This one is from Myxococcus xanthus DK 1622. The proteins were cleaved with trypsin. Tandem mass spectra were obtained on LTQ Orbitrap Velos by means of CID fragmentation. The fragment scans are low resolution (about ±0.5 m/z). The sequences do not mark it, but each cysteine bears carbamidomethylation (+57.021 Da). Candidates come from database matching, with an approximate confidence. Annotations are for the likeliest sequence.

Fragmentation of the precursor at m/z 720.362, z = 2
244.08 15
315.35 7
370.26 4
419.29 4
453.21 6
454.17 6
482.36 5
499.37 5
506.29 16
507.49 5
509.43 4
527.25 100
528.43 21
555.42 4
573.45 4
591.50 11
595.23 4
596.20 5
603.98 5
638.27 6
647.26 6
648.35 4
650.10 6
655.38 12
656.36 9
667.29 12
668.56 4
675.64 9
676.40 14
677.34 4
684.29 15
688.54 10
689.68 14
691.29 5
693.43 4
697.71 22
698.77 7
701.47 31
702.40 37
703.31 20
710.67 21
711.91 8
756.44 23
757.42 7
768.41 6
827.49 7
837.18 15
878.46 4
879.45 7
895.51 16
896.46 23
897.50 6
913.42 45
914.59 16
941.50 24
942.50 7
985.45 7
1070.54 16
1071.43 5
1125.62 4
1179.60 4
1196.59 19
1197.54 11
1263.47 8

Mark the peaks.
  244.08 y_2 +PK
  315.35 y_3 +A
  527.25 y_5 +PD
  655.38 y_6 +Q
  756.44 y_7 +T
  827.49 y_8 +A
  941.50 y_9 +N
  1070.54 y_10 +E
  370.26 b_4
  499.37 b_5 +E
  684.29 b_7 +NA
  913.42 b_9 +TQ
  1125.62 b_11 +PD
  1196.59 b_12 +A
  638.27 y_6-NH3
  482.36 b_5-NH3
  595.23 b_6-H2O
  596.20 b_6-NH3
  667.29 b_7-NH3
  768.41 b_8-NH3
  895.51 b_9-H2O
  896.46 b_9-NH3
  1179.60 b_12-NH3
  528.43 y_5 isotope
  897.50 b_9-NH3 isotope
  914.59 b_9 isotope
  942.50 y_9 isotope
  1071.43 y_10 isotope
  1197.54 b_12 isotope

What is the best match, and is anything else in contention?
AANLENATQPDAPK
Reliability: 0.99
Close rivals: none close

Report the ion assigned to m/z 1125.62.
The m/z 1125.62 peak is b_11, meaning the first 11 residues (AANLENATQPD), charge 1+.